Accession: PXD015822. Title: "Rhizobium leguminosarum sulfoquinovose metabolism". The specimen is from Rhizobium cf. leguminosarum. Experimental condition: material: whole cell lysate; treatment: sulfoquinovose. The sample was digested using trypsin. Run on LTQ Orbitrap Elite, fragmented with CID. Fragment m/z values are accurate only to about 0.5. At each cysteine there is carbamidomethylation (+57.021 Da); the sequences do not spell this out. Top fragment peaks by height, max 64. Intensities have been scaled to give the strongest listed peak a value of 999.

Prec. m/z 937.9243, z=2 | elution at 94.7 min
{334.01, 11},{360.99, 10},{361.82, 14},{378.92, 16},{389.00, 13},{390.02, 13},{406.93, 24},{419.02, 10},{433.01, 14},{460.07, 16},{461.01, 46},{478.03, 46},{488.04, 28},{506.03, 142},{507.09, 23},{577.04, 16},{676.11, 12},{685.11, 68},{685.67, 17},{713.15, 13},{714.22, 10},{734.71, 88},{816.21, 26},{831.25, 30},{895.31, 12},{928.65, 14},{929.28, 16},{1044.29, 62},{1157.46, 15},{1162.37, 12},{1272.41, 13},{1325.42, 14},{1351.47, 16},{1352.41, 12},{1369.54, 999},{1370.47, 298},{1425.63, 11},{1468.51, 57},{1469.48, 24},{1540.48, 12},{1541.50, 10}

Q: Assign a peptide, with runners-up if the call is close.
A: {"GDAYVPDLDTDYLFDR": 0.99}

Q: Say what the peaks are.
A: 1044.29: y8+ | 1369.54: y11+ +PDL | 685.11: y11++ | 1468.51: y12+ +V | 734.71: y12++ | 816.21: y13++ +Y | 406.93: b4+ | 506.03: b5+ +V | 831.25: b8+ +PDL | 1162.37: b11+ +DTD | 1325.42: b12+ +Y | 389.00: b4-H2O+ | 488.04: b5-H2O+ | 478.03: a5+ | 507.09: b5+ 13C | 1370.47: y11+ 13C | 1469.48: y12+ 13C

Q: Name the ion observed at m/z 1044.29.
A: The ion at m/z 1044.29 is y8+, corresponding to the last 8 residues (DTDYLFDR), charge 1+.

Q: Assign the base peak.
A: m/z 1369.54 is due to y11+, that is, the last 11 residues (PDLDTDYLFDR), charge 1+.